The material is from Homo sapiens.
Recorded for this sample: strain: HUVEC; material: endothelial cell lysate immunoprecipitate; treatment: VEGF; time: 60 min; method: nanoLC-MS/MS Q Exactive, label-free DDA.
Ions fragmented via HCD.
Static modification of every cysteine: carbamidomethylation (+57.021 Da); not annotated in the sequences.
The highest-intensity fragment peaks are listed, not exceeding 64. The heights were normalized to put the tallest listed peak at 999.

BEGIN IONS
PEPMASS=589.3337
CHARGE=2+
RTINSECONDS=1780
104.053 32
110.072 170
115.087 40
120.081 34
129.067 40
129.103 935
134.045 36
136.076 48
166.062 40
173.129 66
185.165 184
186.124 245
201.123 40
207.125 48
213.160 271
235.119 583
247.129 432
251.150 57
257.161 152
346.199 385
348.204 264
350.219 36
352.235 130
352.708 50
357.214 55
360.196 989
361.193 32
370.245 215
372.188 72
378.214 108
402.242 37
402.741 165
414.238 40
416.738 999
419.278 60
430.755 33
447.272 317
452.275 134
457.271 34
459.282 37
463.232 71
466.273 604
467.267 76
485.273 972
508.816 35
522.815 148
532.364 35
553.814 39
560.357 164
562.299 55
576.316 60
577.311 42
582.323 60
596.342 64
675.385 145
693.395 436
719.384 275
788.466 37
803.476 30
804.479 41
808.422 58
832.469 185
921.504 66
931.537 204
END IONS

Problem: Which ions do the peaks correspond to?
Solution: 134.045: y1 +D | 247.129: y2 +L | 346.199: y3 +V | 459.282: y4 +L | 596.342: y5 +H | 693.395: y6 +P | 808.422: y7 +D | 921.504: y8 +L | 553.814: y10(2+) +GK | 129.067: b2 +AG | 257.161: b3 +K | 370.245: b4 +L | 485.273: b5 +D | 582.323: b6 +P | 719.384: b7 +H | 360.196: b7(2+) | 832.469: b8 +L | 416.738: b8(2+) | 931.537: b9 +V | 466.273: b9(2+) | 522.815: b10(2+) +L | 675.385: y6-H2O | 352.235: b4-H2O | 467.267: b5-H2O | 457.271: b9-H2O(2+) | 804.479: a8 | 185.165: internal LV-CO | 186.124: internal GK | 207.125: internal PH-CO | 213.160: internal LV | 235.119: internal PH | 251.150: internal HL | 348.204: internal PHL | 350.219: internal HLV | 357.214: internal KLD | 414.238: internal GKLD | 447.272: internal PHLV | 463.232: internal LDPH | 560.357: internal PHLVL | 110.072: immonium H

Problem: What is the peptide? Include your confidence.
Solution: {"AGKLDPHLVLD": "99%"}

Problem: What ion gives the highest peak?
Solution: That's b8(2+) at m/z 416.738, in other words the first 8 residues (AGKLDPHL), charge 2+.